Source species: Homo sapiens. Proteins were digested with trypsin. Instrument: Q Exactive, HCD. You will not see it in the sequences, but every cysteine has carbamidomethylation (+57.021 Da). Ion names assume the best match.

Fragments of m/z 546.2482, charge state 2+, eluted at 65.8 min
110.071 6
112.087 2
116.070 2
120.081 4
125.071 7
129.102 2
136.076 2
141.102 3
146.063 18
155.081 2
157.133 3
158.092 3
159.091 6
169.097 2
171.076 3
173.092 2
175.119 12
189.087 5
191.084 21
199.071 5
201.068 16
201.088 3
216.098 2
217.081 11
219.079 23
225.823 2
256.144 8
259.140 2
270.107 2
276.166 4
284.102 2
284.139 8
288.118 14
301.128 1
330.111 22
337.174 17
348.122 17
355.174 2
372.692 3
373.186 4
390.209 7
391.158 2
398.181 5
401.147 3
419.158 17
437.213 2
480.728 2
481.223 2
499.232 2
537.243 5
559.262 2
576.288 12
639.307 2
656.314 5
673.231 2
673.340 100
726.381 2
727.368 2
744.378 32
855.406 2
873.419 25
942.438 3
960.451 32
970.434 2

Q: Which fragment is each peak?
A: y_1 +R at 175.12 | y_2 +T at 276.17 | y_3 +N at 390.21 | y_4 +W at 576.29 | y_5 +P at 673.34 | y_5^2 at 337.17 | y_6 +A at 744.38 | y_6^2 at 372.69 | y_7 +E at 873.42 | y_7^2 at 437.21 | y_8 +S at 960.45 | y_8^2 at 480.73 | b_2 +MS at 219.08 | b_3 +E at 348.12 | b_4 +A at 419.16 | y_1-NH3 at 158.09 | y_2-NH3 at 259.14 | y_3-NH3 at 373.19 | y_4-NH3 at 559.26 | y_5-NH3 at 656.31 | y_7-H2O at 855.41 | y_8-H2O at 942.44 | b_2-H2O at 201.07 | b_3-H2O at 330.11 | b_4-H2O at 401.15 | a_2 at 191.08 | p-H2O^2 at 537.24 | int AP-CO at 141.10 | int AP at 169.10 | int EA-CO at 173.09 | int SE-CO at 189.09 | int SE-H2O at 199.07 | int EA at 201.09 | int NT at 216.10 | int SE at 217.08 | int PW-CO at 256.14 | int SEA-H2O at 270.11 | int PW at 284.14 | int SEA at 288.12 | int WN at 301.13 | int APW at 355.17 | int PWN at 398.18 | int PWNT at 499.23 | imm(R-NH3) at 112.09 | imm(W) at 159.09

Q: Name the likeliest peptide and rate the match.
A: MSEAPWNTR (0.99)

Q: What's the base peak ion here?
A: m/z 673.340 is due to y_5, that is, the last 5 residues (PWNTR), charge 1+.